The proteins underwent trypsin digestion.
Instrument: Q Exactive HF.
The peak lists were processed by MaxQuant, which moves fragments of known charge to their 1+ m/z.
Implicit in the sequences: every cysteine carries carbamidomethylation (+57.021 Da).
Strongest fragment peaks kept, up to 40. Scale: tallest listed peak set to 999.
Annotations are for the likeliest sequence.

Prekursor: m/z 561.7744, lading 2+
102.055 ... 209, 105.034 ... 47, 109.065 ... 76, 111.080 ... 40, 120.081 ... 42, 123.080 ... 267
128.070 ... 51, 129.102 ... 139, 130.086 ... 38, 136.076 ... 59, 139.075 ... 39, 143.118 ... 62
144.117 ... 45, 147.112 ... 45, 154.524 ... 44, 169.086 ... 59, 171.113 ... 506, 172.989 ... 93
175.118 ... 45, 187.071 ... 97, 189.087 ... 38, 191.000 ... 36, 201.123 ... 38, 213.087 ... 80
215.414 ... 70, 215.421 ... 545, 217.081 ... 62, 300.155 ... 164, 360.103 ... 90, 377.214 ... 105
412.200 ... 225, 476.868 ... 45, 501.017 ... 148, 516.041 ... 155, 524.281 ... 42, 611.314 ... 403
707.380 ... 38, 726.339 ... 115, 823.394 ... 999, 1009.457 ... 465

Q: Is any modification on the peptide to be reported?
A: None.

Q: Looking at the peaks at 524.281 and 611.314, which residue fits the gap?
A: The observed gap, 87.033, agrees with the residue mass of serine (S), 87.032.

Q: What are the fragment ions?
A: y1 (175.118) | y3 (377.214) | y4 (524.281) | y5 (611.314) | y6 (726.339) | y7 (823.394) | y7++ (412.200) | y9 (1009.457) | b2 (171.113) | b3 (300.155) | a2 (143.118) | int. GE (187.071) | int. PD (213.087) | imm. E (102.055) | imm. F (120.081)

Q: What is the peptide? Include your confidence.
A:
1. IGEPDSFTTR (confidence 99%)

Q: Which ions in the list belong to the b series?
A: b2 and b3.